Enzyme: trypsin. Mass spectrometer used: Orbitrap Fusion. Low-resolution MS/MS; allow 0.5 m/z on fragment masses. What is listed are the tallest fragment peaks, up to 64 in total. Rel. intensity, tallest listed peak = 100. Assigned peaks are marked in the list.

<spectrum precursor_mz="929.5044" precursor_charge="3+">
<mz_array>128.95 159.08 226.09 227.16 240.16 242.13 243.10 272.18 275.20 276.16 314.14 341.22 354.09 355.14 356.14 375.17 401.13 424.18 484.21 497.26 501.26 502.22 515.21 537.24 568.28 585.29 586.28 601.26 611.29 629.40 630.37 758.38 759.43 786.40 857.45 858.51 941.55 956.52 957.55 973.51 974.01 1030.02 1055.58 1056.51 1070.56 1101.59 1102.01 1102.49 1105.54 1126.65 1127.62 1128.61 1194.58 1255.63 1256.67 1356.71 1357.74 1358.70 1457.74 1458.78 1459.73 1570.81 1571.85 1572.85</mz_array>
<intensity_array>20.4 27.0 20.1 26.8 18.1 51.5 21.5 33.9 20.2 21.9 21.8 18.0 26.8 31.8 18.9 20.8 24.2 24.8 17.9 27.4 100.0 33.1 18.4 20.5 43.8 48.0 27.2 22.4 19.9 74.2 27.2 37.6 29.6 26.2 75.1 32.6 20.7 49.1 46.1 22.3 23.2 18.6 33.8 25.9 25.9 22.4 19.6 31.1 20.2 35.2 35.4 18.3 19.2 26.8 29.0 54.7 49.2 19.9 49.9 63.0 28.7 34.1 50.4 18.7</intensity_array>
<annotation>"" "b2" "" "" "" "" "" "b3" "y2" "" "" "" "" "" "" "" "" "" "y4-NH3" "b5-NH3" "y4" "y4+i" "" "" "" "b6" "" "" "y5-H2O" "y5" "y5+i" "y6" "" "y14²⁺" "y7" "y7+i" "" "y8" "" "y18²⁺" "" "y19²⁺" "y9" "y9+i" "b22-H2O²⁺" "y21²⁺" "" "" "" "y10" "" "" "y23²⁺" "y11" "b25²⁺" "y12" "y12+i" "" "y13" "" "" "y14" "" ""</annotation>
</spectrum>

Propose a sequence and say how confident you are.
SALQNAGSIAGM(ox)VLTTEAVVVEKPEKK - 0.99

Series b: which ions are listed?
b2, b3, b6 and b25.

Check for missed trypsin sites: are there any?
Number missed: 1, directly after K26.

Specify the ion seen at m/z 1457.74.
m/z 1457.74 corresponds to y13, i.e. the last 13 residues (TTEAVVVEKPEKK), charge 1+.